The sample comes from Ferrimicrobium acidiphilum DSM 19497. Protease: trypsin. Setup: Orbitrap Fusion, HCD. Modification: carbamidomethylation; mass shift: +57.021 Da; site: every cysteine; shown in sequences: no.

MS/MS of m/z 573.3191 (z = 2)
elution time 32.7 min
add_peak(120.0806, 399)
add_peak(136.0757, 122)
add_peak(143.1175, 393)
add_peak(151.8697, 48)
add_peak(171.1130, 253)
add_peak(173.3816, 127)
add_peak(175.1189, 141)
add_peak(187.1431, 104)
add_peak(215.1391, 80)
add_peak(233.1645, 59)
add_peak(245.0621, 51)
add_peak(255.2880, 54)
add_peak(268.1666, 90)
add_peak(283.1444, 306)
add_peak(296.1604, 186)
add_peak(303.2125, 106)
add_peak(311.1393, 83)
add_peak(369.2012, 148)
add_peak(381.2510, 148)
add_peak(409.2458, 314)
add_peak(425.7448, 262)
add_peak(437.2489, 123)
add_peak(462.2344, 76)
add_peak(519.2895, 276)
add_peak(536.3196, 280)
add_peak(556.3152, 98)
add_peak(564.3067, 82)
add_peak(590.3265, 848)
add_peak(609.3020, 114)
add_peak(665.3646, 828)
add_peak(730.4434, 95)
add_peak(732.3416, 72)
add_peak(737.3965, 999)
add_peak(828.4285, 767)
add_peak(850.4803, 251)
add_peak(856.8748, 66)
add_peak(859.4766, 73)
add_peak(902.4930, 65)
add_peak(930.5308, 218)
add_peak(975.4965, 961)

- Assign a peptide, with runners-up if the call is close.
  1. (pyro)-QAILFATDRK: 0.99

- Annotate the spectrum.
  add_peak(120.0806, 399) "imm F"
add_peak(136.0757, 122) "n/a"
add_peak(143.1175, 393) "n/a"
add_peak(151.8697, 48) "n/a"
add_peak(171.1130, 253) "n/a"
add_peak(173.3816, 127) "n/a"
add_peak(175.1189, 141) "n/a"
add_peak(187.1431, 104) "n/a"
add_peak(215.1391, 80) "n/a"
add_peak(233.1645, 59) "n/a"
add_peak(245.0621, 51) "n/a"
add_peak(255.2880, 54) "n/a"
add_peak(268.1666, 90) "a3+"
add_peak(283.1444, 306) "n/a"
add_peak(296.1604, 186) "b3+"
add_peak(303.2125, 106) "y2+"
add_peak(311.1393, 83) "n/a"
add_peak(369.2012, 148) "y6++"
add_peak(381.2510, 148) "a4+"
add_peak(409.2458, 314) "b4+"
add_peak(425.7448, 262) "y7++"
add_peak(437.2489, 123) "n/a"
add_peak(462.2344, 76) "n/a"
add_peak(519.2895, 276) "y4+"
add_peak(536.3196, 280) "n/a"
add_peak(556.3152, 98) "b5+"
add_peak(564.3067, 82) "n/a"
add_peak(590.3265, 848) "y5+"
add_peak(609.3020, 114) "n/a"
add_peak(665.3646, 828) "n/a"
add_peak(730.4434, 95) "n/a"
add_peak(732.3416, 72) "n/a"
add_peak(737.3965, 999) "y6+"
add_peak(828.4285, 767) "n/a"
add_peak(850.4803, 251) "y7+"
add_peak(856.8748, 66) "n/a"
add_peak(859.4766, 73) "n/a"
add_peak(902.4930, 65) "n/a"
add_peak(930.5308, 218) "n/a"
add_peak(975.4965, 961) "n/a"
Further peaks fit a co-eluting peptide: AVFYEVYVR [z=2] - 171.11 b2+, 175.12 y1+, 437.25 y3+, 536.32 y4+, 665.36 y5+, 828.43 y6+, 975.50 y7+